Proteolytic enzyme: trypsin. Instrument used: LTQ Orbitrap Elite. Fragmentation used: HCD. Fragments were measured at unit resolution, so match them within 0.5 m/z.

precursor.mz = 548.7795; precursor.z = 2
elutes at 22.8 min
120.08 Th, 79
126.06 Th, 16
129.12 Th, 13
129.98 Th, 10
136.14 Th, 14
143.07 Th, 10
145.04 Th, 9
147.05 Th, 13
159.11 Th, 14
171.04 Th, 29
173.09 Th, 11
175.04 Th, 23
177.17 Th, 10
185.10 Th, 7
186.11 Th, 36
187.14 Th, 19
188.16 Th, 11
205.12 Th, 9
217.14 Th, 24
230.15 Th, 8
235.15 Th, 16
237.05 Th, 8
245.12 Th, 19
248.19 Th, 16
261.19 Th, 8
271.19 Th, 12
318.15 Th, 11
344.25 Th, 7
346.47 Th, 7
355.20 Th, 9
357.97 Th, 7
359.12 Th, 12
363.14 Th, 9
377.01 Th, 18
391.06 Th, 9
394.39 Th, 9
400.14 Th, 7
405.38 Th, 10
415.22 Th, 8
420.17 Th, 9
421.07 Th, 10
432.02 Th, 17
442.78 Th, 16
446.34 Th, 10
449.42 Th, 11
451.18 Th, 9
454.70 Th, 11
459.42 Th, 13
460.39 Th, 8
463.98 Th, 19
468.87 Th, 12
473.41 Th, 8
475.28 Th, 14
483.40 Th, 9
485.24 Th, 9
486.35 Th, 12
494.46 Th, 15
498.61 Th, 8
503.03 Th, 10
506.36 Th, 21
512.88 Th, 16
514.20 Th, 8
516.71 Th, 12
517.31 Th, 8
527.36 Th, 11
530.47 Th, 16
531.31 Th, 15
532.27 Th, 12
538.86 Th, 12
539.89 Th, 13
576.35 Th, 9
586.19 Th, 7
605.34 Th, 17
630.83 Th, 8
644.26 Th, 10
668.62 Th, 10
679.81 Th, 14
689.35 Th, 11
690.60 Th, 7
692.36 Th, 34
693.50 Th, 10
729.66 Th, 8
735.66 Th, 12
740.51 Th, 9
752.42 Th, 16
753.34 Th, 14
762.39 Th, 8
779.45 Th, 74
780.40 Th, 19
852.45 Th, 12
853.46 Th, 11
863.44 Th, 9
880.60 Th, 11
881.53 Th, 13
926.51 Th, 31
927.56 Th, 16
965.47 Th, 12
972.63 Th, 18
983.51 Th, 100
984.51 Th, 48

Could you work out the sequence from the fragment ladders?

Precursor m/z 548.7795, charge 2+, neutral mass 1095.544 Da.

y ions in order from the C-terminus, measured from water plus a proton (19.018):
y1 147.05: +128.03 = K/Q
y2 248.19: +101.14 = T
y4 506.36: +258.17 = a gap consistent with E + E
y5 605.34: +98.98 = V
y6 692.36: +87.02 = S
y7 779.45: +87.09 = S
y8 926.51: +147.06 = F
y9 983.51: +57.00 = G
Intact peptide (MH+) less the final y ion: 113.04 = L/I

Stepping through the b ions from the N-terminus, beginning from a proton (1.007):
b 318.15: +317.14 = a gap that may be M + W (this step gives no order)
b 405.38: +87.23 = S

Result: LGFSSV[258.17 Da]T(K/Q), incomplete where a mass is shown. L stands for leucine or isoleucine, which have the same mass.

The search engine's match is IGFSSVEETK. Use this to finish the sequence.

EE weighs 258.085, for the gap of 258.17.
The whole peptide comes to 1095.545 Da, against 1095.544 measured.

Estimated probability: 99%
Fragment matches:
120.08 → imm. F
129.12 → y1-H2O+
143.07 → a2+
147.05 → y1+
230.15 → y2-H2O+
248.19 → y2+
318.15 → b3+
405.38 → b4+
506.36 → y4+
539.89 → precursor-H2O++
605.34 → y5+
692.36 → y6+
693.50 → y6+ M+1
762.39 → y7-NH3+
779.45 → y7+
780.40 → y7+ M+1
926.51 → y8+
927.56 → y8+ M+1
965.47 → y9-H2O+
983.51 → y9+
984.51 → y9+ M+1